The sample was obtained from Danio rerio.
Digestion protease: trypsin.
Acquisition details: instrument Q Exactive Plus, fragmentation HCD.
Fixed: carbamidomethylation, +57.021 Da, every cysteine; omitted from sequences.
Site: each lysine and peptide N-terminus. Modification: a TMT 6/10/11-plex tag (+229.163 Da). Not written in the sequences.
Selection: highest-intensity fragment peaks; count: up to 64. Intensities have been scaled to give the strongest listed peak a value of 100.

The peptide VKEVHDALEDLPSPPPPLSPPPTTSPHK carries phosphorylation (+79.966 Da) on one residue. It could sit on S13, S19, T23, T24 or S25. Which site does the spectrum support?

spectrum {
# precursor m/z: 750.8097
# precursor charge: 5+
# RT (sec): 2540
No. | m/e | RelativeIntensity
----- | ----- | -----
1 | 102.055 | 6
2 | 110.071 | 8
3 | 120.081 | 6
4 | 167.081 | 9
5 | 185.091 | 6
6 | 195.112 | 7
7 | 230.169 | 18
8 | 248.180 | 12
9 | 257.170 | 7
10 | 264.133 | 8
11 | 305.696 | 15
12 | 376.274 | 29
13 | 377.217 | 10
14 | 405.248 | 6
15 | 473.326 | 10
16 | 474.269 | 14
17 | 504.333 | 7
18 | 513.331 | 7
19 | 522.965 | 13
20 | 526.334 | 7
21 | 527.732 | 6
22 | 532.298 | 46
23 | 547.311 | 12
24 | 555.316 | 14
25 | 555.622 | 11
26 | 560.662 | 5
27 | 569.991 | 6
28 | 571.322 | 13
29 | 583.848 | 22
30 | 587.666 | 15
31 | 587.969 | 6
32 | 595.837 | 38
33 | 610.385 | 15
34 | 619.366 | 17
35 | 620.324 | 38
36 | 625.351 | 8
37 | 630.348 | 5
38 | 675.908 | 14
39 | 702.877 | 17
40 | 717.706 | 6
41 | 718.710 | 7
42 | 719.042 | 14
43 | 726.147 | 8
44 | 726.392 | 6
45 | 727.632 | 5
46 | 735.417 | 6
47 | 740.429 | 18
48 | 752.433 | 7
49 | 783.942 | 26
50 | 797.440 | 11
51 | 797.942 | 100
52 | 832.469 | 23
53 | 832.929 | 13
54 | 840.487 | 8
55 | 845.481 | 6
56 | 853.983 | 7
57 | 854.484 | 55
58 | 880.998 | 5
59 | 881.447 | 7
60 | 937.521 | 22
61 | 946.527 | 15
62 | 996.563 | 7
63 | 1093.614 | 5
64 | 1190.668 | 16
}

Checked against y8++ at 547.311, y9++ at 595.837 and y9 at 1190.668: S19 fits, no fit for T23. The ion evidence from y8++ at 547.311, y9++ at 595.837 and y9 at 1190.668 matches a modified S19 and not a modification on T24. Placement on S19 fits y15+++ at 620.324, y13++ at 832.929 and b13++ at 946.527; placement on S13 does not. The modified residue is S19: VKEVHDALEDLPSPPPPLS(ph)PPPTTSPHK.

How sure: 0.99
Ion assignments: 376.274 -> y1, 513.331 -> y2, 257.170 -> y2++, 610.385 -> y3, 305.696 -> y3++, 996.563 -> y7, 1093.614 -> y8, 547.311 -> y8++, 1190.668 -> y9, 595.837 -> y9++, 832.929 -> y13++, 555.622 -> y13+++, 587.969 -> y14+++, 620.324 -> y15+++, 526.334 -> b5++, 583.848 -> b6++, 619.366 -> b7++, 675.908 -> b8++, 740.429 -> b9++, 797.942 -> b10++, 532.298 -> b10+++, 854.484 -> b11++, 569.991 -> b11+++, 946.527 -> b13++, 630.348 -> y10-H3PO4++, 735.417 -> y12-H3PO4++, 783.942 -> y13-H3PO4++, 832.469 -> y14-H3PO4++, 880.998 -> y15-H3PO4++, 845.481 -> b11-H2O++, 937.521 -> b13-H2O++, 167.081 -> int(PS-H2O), 185.091 -> int(PS), 195.112 -> int(PP), 405.248 -> int(PPPL), 102.055 -> E immonium, 110.071 -> H immonium, 230.169 -> cleaved tag